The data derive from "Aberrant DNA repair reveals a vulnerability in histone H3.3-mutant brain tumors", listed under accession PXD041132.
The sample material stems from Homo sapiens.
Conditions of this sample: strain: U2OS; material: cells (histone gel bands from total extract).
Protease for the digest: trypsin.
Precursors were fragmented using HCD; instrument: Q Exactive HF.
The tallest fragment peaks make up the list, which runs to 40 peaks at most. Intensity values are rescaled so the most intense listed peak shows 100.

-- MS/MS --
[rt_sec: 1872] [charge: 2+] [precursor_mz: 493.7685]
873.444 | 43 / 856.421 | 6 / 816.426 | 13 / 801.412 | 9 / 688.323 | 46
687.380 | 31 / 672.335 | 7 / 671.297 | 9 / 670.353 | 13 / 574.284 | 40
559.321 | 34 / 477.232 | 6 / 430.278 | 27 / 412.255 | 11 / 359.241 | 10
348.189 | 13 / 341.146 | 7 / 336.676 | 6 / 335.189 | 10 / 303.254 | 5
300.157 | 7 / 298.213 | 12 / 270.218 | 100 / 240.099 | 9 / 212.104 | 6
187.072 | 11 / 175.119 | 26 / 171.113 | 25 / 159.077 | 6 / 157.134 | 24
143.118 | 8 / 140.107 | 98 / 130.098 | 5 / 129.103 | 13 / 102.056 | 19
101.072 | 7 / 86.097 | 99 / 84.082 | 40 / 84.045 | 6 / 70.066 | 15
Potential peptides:
* LGEQEAK(prop)R 0.90
Mods: propionylation on K7 | Elemental formula: C41H71N13O15 | Share of listed intensity explained: 43% | Backbone bonds with an ion: 7 of 7 | Protein match: Importin subunit alpha-5 (KPNA1, P52294) | Location: 453-460 | Taxon: Homo sapiens | Order taken from the database: none
Peak assignments: 84.045 -> immonium E-H2O, 86.097 -> immonium L/I, 101.072 -> immonium Q, 102.056 -> immonium E, 143.118 -> a2, 171.113 -> b2, 175.119 -> y1, 300.157 -> b3, 335.189 -> y5-H2O++, 359.241 -> y2, 430.278 -> y3, 559.321 -> y4, 670.353 -> y5-NH3, 687.380 -> y5, 816.426 -> y6, 856.421 -> y7-NH3, 873.444 -> y7